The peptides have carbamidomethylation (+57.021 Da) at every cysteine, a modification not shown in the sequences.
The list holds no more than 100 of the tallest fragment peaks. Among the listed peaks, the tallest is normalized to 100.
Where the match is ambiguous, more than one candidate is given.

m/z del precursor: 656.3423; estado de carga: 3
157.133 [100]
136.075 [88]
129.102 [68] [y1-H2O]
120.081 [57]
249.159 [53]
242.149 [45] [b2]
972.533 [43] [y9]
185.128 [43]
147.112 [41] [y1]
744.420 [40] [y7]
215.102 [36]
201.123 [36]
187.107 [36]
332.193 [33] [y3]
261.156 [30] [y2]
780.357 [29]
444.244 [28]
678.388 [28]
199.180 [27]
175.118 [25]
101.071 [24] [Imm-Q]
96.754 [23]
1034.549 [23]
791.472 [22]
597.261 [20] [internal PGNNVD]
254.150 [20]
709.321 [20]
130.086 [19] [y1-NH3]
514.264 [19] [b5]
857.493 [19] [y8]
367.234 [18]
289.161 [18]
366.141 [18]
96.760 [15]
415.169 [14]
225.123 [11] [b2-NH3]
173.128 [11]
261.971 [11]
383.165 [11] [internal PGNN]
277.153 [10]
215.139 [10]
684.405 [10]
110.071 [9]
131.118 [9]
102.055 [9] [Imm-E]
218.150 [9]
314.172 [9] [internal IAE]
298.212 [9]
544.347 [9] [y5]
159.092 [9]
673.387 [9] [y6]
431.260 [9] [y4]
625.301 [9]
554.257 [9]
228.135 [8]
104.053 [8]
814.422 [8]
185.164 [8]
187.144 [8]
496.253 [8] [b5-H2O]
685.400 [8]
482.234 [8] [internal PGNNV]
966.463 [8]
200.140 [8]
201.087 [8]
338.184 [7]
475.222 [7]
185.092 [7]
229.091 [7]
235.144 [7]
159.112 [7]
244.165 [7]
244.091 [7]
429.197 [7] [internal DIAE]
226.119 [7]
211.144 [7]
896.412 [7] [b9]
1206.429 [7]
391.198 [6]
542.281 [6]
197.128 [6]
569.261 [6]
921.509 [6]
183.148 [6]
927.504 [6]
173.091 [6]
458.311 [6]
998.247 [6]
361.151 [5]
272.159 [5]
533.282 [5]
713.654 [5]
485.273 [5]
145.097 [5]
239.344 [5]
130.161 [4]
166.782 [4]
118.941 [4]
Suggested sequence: LQQGSPGNNVDIAELVANK, probability 0.99
Modifications: none | Theoretical neutral mass: 1966.0120 Da | Precursor error: -3.5 ppm | Bond coverage: 12 of 18 | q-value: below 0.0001 | Protein match: Peroxiredoxin-5 (TRIADDRAFT_49711, B3RLY4) | Position in protein: 14-32 | Precursor neutral mass: 1966.005 Da | Residues whose order the peaks leave open: L1-Q2, Q3-S5, P6-N9

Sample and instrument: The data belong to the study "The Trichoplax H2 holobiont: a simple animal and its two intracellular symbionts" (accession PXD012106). Material from Trichoplax sp. H2 was analysed. Sample details: material: whole animals. Proteolysis: trypsin. Fragmentation was carried out by HCD, with Q Exactive as the instrument.